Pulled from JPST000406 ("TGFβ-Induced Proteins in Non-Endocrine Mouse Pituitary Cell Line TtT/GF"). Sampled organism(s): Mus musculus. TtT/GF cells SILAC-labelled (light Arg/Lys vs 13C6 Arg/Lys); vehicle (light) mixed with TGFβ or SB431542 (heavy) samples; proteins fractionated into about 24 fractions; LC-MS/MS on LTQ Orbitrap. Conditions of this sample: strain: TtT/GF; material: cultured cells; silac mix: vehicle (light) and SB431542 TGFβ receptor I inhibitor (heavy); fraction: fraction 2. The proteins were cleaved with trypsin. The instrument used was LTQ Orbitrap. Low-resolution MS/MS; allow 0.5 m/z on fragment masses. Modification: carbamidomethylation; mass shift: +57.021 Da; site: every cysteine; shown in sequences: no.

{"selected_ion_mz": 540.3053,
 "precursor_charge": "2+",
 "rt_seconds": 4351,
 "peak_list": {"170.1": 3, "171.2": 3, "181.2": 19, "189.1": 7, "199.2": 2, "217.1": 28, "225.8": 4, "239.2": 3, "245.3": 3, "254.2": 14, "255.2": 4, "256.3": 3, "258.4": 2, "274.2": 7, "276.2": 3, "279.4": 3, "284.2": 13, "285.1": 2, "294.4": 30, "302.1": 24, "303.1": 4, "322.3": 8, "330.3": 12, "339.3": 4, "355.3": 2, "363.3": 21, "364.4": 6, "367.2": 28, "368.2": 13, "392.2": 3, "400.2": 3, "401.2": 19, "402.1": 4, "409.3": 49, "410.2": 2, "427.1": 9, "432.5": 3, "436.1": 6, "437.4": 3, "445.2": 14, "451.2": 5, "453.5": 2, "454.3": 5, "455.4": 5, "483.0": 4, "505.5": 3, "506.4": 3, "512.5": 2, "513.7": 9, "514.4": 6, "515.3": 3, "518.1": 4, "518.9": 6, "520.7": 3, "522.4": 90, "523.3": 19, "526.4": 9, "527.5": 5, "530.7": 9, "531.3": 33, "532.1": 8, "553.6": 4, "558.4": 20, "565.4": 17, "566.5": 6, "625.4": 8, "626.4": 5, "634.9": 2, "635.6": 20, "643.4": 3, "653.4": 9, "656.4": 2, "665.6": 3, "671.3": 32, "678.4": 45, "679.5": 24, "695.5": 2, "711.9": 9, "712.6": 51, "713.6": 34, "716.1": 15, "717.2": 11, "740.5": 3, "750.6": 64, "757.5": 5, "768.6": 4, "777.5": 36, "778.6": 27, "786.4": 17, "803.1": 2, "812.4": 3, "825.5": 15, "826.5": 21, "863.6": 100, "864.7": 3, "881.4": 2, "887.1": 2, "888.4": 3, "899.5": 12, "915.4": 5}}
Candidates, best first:
- SEIDLLDIR(+6.02) [0.75]
- SELDLLDIR(+6.02) [0.25]
The I/L forms fit the peaks equally well.
Observed mass: 1078.596 Da
Annotation under the best match: {"y1": 181.2, "a2": 189.1, "b2-H2O": 199.2, "b2": 217.1, "y2": 294.4, "a3": 302.1, "b3": 330.3, "y3-NH3": 392.2, "y3": 409.3, "y3 isotope": 410.2, "b4": 445.2, "y4": 522.4, "y4 isotope": 523.3, "precursor-H2O++": 531.3, "b5": 558.4, "y5": 635.6, "b6-H2O": 653.4, "b6": 671.3, "y6": 750.6, "b7": 786.4, "y7": 863.6, "y7 isotope": 864.7, "b8": 899.5}